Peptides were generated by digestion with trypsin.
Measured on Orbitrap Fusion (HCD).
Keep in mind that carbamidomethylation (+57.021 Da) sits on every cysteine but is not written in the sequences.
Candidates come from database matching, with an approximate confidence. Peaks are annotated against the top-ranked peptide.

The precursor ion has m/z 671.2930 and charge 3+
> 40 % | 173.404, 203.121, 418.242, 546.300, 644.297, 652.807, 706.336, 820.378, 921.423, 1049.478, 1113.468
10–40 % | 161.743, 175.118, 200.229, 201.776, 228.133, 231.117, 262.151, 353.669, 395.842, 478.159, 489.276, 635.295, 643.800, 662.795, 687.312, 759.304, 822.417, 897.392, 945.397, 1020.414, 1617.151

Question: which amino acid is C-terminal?
That is arginine (R).

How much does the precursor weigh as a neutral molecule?
Evaluating 3 × (m/z − 1.00728) gives 2010.857 Da.

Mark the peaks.
175.118 is y1, 203.121 is a2, 228.133 is AGV internal, 231.117 is b2, 262.151 is y2, 353.669 is y7(2+), 418.242 is y4, 478.159 is TCES internal, 489.276 is y5, 546.300 is y6, 643.800 is y14-H2O(2+), 644.297 is y14-NH3(2+), 652.807 is y14(2+), 687.312 is y15-H2O(2+), 706.336 is y7, 820.378 is y8, 921.423 is y9, 1020.414 is b10, 1049.478 is y11

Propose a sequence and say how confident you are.
* VMTCESPGTGATNCGAGVSR [confident]